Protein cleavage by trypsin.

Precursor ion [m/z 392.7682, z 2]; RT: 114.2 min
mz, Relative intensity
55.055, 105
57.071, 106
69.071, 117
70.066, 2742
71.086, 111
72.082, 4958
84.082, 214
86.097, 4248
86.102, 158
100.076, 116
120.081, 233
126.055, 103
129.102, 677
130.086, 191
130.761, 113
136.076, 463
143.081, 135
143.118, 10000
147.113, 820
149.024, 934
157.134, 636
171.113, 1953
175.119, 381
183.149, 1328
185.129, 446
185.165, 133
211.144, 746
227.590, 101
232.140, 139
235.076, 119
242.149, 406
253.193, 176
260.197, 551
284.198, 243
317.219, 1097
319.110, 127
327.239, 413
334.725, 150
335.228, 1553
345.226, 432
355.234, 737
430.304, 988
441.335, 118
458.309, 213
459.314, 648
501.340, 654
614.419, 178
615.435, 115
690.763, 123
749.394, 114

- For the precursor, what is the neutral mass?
  First m/z − 1.00728, then × 2: 783.522 Da.

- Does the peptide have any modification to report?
  No modifications to list.

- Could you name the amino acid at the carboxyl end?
  Lysine, written K.

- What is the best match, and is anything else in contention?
  - AVLALGLK (prob. 99%)

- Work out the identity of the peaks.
  72.082: imm V; 84.082: imm K-NH3; 86.097: imm L/I; 129.102: y1-H2O; 130.086: y1-NH3; 143.118: a2; 147.113: y1; 157.134: int(LA-CO); 171.113: b2; 185.129: int(LA); 242.149: int(ALG); 260.197: y2; 284.198: b3; 317.219: y3; 327.239: a4; 355.234: b4; 430.304: y4; 501.340: y5; 614.419: y6

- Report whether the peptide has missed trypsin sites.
  No.

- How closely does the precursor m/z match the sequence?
  Against the calculated m/z of 392.7682, the error is 0.0 ppm.

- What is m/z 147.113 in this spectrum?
  It is y1 at m/z 147.113: the last residue (K), charge 1+.